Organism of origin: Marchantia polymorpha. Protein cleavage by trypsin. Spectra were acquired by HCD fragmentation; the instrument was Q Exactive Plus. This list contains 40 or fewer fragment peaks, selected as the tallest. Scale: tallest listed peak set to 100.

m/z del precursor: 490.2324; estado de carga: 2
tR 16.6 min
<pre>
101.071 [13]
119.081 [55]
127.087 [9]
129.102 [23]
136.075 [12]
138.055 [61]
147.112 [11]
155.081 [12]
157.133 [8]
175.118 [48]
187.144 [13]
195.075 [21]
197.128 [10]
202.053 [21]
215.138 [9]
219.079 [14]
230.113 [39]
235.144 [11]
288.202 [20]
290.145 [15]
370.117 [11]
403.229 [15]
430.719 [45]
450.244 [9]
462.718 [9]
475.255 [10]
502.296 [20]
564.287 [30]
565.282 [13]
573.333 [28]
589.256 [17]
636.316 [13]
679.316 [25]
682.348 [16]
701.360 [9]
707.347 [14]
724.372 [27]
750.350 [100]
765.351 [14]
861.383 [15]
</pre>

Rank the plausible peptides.
TQADNFQR
Certainty: firm
Other candidates: none

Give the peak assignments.
750.350 -> y6+; 175.118 -> y1+; 230.113 -> b2+; 564.287 -> y4+; 679.316 -> y5+; 861.383 -> y7-NH3+; 101.071 -> immonium Q; 450.244 -> y3+

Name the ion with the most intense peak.
The peak at m/z 750.350 is the ion y6+, which here means the last 6 residues (ADNFQR), charge 1+.

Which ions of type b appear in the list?
b2.

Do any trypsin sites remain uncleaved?
No missed cleavages.